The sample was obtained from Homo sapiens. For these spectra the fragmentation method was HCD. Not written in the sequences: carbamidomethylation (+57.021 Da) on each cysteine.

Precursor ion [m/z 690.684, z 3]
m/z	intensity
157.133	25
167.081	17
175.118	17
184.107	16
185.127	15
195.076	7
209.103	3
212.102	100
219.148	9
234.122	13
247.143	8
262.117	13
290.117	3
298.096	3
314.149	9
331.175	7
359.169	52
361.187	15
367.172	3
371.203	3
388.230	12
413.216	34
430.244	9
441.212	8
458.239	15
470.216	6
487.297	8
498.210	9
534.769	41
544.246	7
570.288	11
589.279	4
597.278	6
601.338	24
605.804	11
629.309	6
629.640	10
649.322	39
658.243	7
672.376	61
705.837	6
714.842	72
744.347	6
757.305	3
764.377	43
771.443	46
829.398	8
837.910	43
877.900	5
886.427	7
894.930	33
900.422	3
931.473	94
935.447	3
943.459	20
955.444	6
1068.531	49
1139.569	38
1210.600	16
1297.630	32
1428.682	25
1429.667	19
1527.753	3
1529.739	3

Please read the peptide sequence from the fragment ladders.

For the precursor at m/z 690.684 in charge state 3+, the neutral mass is 2069.030 Da.

Start at 19.018 (water plus a proton) and follow the y series from the C-terminus:
y1 175.118: +156.100 = R
y3 388.230: +213.112 = a gap that could be G + R, or N + V
y4 487.297: +99.067 = V
y5 601.338: +114.041 = N
y6 672.376: +71.038 = A
y7 771.443: +99.067 = V
y9 1068.531: +297.088 = a gap that could be C(+57.02) + H
y11 1210.600: +142.069 = a gap consistent with A + A
y12 1297.630: +87.030 = S
y13 1428.682: +131.052 = M
y14 1527.753: +99.071 = V
Gap from the last y ion to MH+: 542.28 = a stretch that the mass alone does not identify

b-ion series, N-terminus onward, starting at 1.007 (a proton):
b2 185.127: +184.120 = a gap that could be A + L/I
b? 931.473: +746.346 = a stretch that the mass alone does not identify
b? 1139.569: +208.096 = a gap that could be A + H

Between the cleavages of b 185.127 and y 1527.753, by the precursor mass: 358.16 = a stretch that the mass alone does not identify
Between the cleavages of b 931.473 and y 1210.600, by the precursor mass: 71.03 = A
Between the cleavages of b 931.473 and y 1068.531, by the precursor mass: 71.04 = A
Between the cleavages of b 1139.569 and y 1068.531, by the precursor mass: 137.06 = H
Between the cleavages of b 1139.569 and y 771.443, by the precursor mass: 160.03 = C(+57.02)

That gives {184.120}{358.16}VMSAAHCVANV{213.112}R; these steps do not settle the rest.

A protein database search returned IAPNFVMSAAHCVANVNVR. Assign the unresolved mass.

IA weighs 184.121, for the gap of 184.120.
PNF weighs 358.164, for the gap of 358.16.
NV weighs 213.111, for the gap of 213.112.
The whole peptide comes to 2069.030 Da, against 2069.030 measured.

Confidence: 99%
Assigned peaks:
157.13	a2
175.12	y1
184.11	int PN-CO
185.13	b2
209.10	int AH
212.10	int PN
219.15	int FV-CO
234.12	int NF-CO
247.14	int FV
262.12	int NF
290.12	int MSA
298.10	int HC
359.17	int PNF
361.19	int NFV
367.17	int SAAH
371.20	y3-NH3
388.23	y3
458.24	int PNFV
487.30	y4
534.77	y9++
570.29	b11++
589.28	int PNFVM
601.34	y5
605.80	y11++
629.31	y17+++
629.64	y17+++ 13C
649.32	y12++
672.38	y6
705.84	y13-H2O++
714.84	y13++
764.38	y14++
771.44	y7
829.40	y15-NH3++
837.91	y15++
886.43	y16-NH3++
894.93	y16++
931.47	b9
943.46	y17++
1068.53	y9
1139.57	b11
1210.60	y11
1297.63	y12
1428.68	y13
1527.75	y14